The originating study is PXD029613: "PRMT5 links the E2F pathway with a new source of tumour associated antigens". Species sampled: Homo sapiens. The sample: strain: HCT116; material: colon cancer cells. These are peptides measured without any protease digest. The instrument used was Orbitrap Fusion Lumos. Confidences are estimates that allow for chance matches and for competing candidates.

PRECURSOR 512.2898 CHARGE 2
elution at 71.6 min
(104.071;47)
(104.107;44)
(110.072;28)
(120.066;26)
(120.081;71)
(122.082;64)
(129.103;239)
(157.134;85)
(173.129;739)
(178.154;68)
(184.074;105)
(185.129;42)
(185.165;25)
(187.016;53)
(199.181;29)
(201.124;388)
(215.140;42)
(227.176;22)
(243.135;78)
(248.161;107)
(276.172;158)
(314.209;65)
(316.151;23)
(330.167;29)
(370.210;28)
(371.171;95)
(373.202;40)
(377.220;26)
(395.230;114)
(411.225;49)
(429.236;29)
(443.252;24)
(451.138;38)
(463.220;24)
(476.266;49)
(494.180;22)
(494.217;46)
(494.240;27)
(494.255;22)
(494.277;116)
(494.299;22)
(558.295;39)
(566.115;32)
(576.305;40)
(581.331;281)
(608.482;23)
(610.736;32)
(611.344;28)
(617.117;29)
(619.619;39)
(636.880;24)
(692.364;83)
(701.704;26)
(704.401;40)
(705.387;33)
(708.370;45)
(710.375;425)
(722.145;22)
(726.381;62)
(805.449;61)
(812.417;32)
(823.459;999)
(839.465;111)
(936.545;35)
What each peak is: y1 +T = 120.066; y2 +K = 248.161; y3 +F = 395.230; y4 +V = 494.299; y5 +S = 581.331; y6 +E = 710.375; y7 +L = 823.459; y8 +L = 936.545; b2 +SL = 201.124; b3 +L = 314.209; b4 +E = 443.252; y3-H2O = 377.220; y6-H2O = 692.364; y7-H2O = 805.449; b6-H2O = 611.344; a2 = 173.129; int. LL-CO = 199.181; int. LE-CO = 215.140; int. LL = 227.176; int. LE = 243.135; int. FK = 276.172; int. ESV = 316.151; int. LES = 330.167; int. LESV = 429.236; int. ESVF = 463.220; immonium F = 120.081
Shortlist:
  SLLESVFKT, high, 99%
Calculated monoisotopic mass: 1022.5648 Da | Error: +0.2 ppm | Share of listed intensity explained: 67% | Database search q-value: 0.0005 | Observed mass: 1022.565 Da | Order not fixed by the main ion series: none